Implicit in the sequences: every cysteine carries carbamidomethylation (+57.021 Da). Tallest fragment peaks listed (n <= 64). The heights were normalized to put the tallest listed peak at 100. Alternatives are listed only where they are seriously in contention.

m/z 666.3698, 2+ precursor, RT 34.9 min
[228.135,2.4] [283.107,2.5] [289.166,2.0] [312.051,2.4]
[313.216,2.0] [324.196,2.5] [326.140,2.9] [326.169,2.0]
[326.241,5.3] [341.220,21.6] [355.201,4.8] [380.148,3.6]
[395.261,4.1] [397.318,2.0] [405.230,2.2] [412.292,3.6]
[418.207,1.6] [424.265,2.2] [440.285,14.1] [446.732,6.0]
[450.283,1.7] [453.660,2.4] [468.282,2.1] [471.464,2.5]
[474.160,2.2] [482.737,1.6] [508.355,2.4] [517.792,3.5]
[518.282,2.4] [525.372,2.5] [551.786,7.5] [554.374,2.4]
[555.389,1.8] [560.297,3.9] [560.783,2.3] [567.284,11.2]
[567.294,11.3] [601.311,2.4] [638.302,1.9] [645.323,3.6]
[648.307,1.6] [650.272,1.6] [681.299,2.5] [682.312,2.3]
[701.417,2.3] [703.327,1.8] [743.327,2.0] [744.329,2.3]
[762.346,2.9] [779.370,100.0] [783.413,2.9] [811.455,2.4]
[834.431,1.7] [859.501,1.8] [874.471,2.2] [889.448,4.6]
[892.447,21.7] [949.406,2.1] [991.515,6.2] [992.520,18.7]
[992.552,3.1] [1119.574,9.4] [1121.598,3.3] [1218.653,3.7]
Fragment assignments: 567.284 (y5), 682.312 (y6 +D), 779.370 (y7 +P), 892.447 (y8 +L), 446.732 (y8^2+), 991.515 (y9 +V), 1119.574 (y10 +Q), 560.297 (y10^2+), 1218.653 (y11 +V), 341.220 (b3 +LVQ), 440.285 (b4 +V), 762.346 (y7-NH3), 551.786 (y10-NH3^2+), 601.311 (y11-NH3^2+), 324.196 (b3-NH3), 412.292 (a4), 228.135 (internal VQ), 326.169 (internal LPD)
Sequence: LVQVLPDYAASR
Confidence: 0.99
Mods: none
Elemental formula: C60H98N16O18
Precursor error: +0.4 ppm
Bond coverage: 7 of 11
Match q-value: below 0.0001
Protein match: Transcriptional regulator, LysR family (BruAb2_0173, Q579R7)
Residues: 251-262
Precursor neutral mass: 1330.725 Da

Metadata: The sample was obtained from Brucella abortus. Recorded for this sample: material: cell lysate; extract: Strep-tag affinity pull-down of MpcA (MagStrep XT beads). The digesting enzyme was trypsin. Instrument = timsTOF Pro.